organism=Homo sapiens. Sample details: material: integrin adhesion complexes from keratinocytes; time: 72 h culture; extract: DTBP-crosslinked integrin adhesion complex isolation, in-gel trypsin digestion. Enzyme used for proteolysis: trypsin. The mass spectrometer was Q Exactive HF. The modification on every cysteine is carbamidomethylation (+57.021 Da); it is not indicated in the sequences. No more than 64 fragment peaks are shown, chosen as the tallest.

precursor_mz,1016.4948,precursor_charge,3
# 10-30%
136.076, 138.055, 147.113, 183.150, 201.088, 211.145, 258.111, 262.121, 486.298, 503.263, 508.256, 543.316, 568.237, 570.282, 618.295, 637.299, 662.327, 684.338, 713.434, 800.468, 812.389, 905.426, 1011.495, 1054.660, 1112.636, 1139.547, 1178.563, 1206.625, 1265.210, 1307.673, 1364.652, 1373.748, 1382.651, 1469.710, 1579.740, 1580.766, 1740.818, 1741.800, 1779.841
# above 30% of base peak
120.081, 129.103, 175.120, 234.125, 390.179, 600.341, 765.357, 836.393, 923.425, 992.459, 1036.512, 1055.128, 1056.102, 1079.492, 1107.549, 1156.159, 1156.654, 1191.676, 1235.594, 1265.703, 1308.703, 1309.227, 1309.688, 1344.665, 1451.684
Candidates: unidentified
Precursor neutral mass: 3046.463 Da